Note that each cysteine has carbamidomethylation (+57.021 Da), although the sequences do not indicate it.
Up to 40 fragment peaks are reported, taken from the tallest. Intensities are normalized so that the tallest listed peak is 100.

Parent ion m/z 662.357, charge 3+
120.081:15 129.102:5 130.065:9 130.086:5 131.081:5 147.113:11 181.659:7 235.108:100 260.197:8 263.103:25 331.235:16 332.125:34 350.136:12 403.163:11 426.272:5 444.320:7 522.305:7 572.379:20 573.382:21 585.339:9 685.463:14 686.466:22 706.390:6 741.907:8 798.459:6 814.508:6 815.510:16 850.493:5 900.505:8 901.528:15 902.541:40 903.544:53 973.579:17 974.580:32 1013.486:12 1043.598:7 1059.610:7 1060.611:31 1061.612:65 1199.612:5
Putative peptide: GQGFLALVDYAHKPEALR
ID confidence: 90%
Modifications: none
Calculated mass: 1984.0530 Da
Explained intensity: 9%
Cleavages seen: 7 of 17
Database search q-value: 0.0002
Organism: Mycobacterium tuberculosis
Stretches of unproven order: G1-Q2, G3-F4, L7-V8, D9-A11, H12-K13, P14-R18
Identified fragments: y5 585.339 | y7 850.493 | y10 1199.612 | y12 2+ 706.390 | y13 2+ 741.907 | y14 2+ 798.459 | y16 2+ 900.505 | immonium F 120.081
Another precursor seems to contribute: DFSASELGAIAIK, 2+, precursor 661.35. Ions: y1 147.113 | y2 260.197 | b2 263.103 | y3 331.235 | b3 350.136 | y4 444.320 | y6 572.379 | y7 685.463 | y8 814.508 | y11 1059.610

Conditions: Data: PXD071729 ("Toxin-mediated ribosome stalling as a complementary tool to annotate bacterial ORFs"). Material from Mycobacterium tuberculosis H37Rv was analysed. The protease here was trypsin. Mass spectrometer: Orbitrap Eclipse.